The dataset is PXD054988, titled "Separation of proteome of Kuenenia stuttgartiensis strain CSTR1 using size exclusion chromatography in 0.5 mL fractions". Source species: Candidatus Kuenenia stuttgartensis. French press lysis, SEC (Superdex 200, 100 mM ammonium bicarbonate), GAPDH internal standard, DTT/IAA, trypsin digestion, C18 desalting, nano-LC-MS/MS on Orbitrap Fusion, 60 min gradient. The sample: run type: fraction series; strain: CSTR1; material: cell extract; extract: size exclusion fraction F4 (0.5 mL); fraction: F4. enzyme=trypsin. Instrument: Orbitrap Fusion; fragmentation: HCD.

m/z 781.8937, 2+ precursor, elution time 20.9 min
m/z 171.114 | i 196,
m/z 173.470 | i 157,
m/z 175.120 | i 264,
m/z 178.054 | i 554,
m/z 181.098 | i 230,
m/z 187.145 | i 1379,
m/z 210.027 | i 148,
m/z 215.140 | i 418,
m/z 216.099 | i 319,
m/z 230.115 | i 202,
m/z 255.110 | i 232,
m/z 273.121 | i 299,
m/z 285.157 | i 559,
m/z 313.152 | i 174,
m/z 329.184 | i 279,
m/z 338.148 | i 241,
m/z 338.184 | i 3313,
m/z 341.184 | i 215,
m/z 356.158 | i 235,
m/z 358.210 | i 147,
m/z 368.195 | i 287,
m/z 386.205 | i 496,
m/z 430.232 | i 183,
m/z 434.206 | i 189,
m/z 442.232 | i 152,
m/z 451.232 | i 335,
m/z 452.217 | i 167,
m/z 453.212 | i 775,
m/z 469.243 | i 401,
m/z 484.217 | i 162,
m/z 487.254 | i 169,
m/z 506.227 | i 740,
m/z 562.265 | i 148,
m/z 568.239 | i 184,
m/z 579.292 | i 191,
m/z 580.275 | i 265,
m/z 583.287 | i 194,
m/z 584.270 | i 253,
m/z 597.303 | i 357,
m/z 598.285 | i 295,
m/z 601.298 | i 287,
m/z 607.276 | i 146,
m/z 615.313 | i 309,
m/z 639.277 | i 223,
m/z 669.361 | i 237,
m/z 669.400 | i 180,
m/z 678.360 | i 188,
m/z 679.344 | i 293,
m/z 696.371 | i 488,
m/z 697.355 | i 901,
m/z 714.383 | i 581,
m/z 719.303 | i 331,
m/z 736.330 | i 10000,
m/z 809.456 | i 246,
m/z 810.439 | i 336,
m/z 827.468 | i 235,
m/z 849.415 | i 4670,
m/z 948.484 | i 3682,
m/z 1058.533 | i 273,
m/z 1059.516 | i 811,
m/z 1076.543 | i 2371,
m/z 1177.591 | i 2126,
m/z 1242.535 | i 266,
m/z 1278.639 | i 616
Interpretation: IGNTTQVIPADDYR - near certain
PTMs: none
Molecular formula: C67H107N19O24
Calculated mass: 1561.7736 Da
Precursor mass error: -0.5 ppm
Bonds covered: 12 of 13
Source protein: Reelin domain-containing protein (KsCSTR_00440, Q1PV87)
Stretches of unproven order: I1-G2
Annotation:
mz,ion
171.11,b2
175.12,y1
216.10,internal NT
230.12,internal TQ
255.11,internal GNT-H2O
273.12,internal GNT
285.16,b3
329.18,internal TQV
338.18,y2
358.21,a4
368.20,b4-H2O
386.21,b4
430.23,internal TTQV
453.21,y3
469.24,b5-H2O
487.25,b5
568.24,y4
597.30,b6-H2O
598.29,b6-NH3
615.31,b6
639.28,y5
696.37,b7-H2O
697.36,b7-NH3
714.38,b7
719.30,y6-NH3
736.33,y6
809.46,b8-H2O
810.44,b8-NH3
827.47,b8
849.42,y7
948.48,y8
1058.53,y9-H2O
1059.52,y9-NH3
1076.54,y9
1177.59,y10
1278.64,y11